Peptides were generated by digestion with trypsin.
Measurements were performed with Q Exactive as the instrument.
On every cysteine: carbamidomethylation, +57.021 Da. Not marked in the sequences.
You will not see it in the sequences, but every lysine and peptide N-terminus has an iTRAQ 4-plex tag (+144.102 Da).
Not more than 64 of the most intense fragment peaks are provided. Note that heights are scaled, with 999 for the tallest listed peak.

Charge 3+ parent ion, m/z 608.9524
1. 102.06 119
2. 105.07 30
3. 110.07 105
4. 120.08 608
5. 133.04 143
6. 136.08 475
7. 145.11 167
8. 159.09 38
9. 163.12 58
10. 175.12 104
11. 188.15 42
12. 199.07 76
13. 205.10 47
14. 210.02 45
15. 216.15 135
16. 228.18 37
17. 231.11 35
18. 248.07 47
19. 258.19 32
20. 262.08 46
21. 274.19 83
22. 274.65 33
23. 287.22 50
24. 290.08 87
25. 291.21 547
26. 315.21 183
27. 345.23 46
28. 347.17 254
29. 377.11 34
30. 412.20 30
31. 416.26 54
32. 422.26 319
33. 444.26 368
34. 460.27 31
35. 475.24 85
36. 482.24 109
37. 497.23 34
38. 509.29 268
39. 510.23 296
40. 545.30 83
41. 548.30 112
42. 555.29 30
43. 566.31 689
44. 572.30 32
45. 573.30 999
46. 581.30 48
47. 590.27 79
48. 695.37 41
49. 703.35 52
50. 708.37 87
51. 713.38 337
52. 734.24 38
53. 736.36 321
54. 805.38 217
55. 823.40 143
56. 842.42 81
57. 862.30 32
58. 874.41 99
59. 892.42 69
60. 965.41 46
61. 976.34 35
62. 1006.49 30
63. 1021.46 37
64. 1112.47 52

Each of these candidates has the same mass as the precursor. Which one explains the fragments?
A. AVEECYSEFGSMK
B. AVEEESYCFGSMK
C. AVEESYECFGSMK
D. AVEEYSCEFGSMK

Answer: D
Tally of matched b and y ions: 11 for A, 10 for B, 11 for C and 13 for D.

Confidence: 0.99
Peak assignments:
* 102.06 = imm E
* 120.08 = imm F
* 133.04 = imm C(cam)
* 136.08 = imm Y
* 145.11 = intact tag
* 188.15 = a1+
* 205.10 = internal FG
* 216.15 = b1+
* 248.07 = internal SC
* 262.08 = internal CE-CO
* 274.19 = y1-NH3+
* 274.65 = y4-H2O++
* 287.22 = a2+
* 290.08 = internal CE
* 291.21 = y1+
* 315.21 = b2+
* 377.11 = internal SCE
* 416.26 = a3+
* 422.26 = y2+
* 444.26 = b3+
* 509.29 = y3+
* 545.30 = a4+
* 548.30 = y4-H2O+
* 555.29 = b4-H2O+
* 566.31 = y4+
* 573.30 = b4+
* 695.37 = y5-H2O+
* 708.37 = a5+
* 713.38 = y5+
* 736.36 = b5+
* 805.38 = b6-H2O+
* 823.40 = b6+
* 842.42 = y6+
* 965.41 = b7-H2O+
* 1112.47 = b8+